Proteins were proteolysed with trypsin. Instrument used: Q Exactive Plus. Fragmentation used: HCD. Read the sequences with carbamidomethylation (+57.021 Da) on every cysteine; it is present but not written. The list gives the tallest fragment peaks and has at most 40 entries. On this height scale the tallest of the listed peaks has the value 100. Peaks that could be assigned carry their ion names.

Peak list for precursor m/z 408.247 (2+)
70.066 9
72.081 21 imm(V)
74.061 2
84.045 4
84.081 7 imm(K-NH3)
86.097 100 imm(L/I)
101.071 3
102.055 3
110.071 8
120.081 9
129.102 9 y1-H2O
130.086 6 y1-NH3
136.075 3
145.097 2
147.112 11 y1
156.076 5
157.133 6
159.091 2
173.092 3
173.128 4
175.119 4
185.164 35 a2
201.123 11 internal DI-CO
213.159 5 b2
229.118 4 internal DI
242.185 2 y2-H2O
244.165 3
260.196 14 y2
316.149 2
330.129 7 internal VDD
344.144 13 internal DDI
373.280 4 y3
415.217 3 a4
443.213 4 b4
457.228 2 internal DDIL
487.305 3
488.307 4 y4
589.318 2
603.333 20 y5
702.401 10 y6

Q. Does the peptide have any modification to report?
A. No, none.

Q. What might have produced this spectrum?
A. LVDDILK 99%

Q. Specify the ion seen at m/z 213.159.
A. m/z 213.159: b2, the first 2 residues (LV), charge 1+.

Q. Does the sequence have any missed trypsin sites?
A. The peptide contains none.

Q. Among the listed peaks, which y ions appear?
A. y1, y2, y3, y4, y5 and y6.

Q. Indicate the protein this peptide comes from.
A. Ras-related protein Rab-12 (Rab12, P35283), residues 199 to 205.